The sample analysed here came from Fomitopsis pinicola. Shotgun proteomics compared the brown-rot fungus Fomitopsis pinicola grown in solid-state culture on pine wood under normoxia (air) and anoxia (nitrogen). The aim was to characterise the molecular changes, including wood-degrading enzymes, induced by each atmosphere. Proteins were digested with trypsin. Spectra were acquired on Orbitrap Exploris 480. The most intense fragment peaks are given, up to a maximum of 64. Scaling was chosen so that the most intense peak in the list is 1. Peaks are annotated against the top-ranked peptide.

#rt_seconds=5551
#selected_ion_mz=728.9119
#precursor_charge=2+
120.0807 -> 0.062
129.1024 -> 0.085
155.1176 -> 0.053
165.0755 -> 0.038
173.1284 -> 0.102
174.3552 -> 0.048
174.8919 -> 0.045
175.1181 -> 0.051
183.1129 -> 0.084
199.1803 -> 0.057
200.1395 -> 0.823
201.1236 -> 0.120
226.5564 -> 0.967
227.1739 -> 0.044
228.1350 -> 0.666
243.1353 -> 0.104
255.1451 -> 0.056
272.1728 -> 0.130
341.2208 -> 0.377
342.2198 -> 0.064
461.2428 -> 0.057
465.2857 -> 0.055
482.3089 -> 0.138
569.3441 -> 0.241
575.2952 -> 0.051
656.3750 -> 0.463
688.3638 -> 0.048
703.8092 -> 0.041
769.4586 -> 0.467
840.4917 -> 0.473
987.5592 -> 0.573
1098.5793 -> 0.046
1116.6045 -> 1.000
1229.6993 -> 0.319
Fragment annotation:
| m/z | ion |
|---|---|
| 120.0807 | imm. F |
| 173.1284 | LS-28 internal |
| 175.1181 | y1 |
| 183.1129 | LS-18 internal |
| 199.1803 | LI-28 internal |
| 200.1395 | a2 |
| 201.1236 | LS internal |
| 227.1739 | LI internal |
| 228.1350 | b2 |
| 243.1353 | IE internal |
| 255.1451 | y2-17 |
| 272.1728 | y2 |
| 341.2208 | b3 |
| 461.2428 | IEFA internal |
| 465.2857 | y4-17 |
| 482.3089 | y4 |
| 569.3441 | y5 |
| 656.3750 | y6 |
| 688.3638 | b6 |
| 769.4586 | y7 |
| 840.4917 | y8 |
| 987.5592 | y9 |
| 1098.5793 | y10-18 |
| 1116.6045 | y10 |
| 1229.6993 | y11 |
Best hit: NLIEFALSSPLPR
Probability correct: 99%
Alternatives: none in contention
PTMs: none
Theoretical neutral mass: 1455.8086 Da
Error: +0.5 ppm
Intensity explained: 82%
Cleavages seen: 10 of 12
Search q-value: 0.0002
Observed mass: 1455.809 Da
Order not shown by the fragments: N1-L2, P10-L11